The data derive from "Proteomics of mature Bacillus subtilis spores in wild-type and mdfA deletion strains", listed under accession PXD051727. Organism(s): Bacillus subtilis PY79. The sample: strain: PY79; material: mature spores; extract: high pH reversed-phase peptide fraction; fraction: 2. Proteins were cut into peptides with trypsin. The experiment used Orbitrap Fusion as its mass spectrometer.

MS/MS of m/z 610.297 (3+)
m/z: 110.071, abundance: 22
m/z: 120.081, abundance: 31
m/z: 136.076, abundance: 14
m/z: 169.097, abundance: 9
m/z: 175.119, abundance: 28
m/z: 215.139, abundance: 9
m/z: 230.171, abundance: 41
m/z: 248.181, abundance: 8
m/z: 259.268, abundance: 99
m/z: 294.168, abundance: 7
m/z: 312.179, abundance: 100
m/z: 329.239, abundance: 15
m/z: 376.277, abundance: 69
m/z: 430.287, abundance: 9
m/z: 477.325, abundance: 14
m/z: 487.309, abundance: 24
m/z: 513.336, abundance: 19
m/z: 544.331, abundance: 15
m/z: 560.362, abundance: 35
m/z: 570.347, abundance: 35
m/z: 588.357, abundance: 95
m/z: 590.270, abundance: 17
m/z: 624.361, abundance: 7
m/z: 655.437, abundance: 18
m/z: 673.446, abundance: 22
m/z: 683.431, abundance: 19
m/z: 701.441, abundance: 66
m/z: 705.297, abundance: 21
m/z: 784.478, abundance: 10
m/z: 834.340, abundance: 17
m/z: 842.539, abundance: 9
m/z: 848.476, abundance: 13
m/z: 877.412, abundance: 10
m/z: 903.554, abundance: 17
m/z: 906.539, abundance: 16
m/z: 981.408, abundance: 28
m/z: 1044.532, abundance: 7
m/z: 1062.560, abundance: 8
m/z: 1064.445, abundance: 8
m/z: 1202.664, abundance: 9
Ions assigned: y1 at 175.119, y2 at 312.179, y4 at 590.270, y5 at 705.297, y6 at 834.340, y7 at 981.408, b1 at 329.239, b2 at 430.287, b3 at 487.309, b4 at 588.357, b5 at 701.441, b6 at 848.476, y2-H2O at 294.168, y8-CH4SO at 1064.445, b4-H2O at 570.347, b5-H2O at 683.431, b6-CH4SO at 784.478, a4 at 560.362, a5 at 673.446, int(TL) at 215.139, immonium H at 110.071, immonium F at 120.081, immonium Y at 136.076, intact tag at 230.171
Plausible peptides:
* [TMT6plex]-VTGTLM[Oxidation]FEDYDHR (0.99)
Modifications: a TMT 6/10/11-plex tag on the N-terminus and oxidation on M6 | Chemical formula: C77[13C]4H122N19[15N]O26S | Protein: Putative phosphatase YhcW (yhcW, P54607) | Position in protein: 188-200 | Measured neutral mass: 1827.869 Da | Residues the ladder does not order: Y10-D11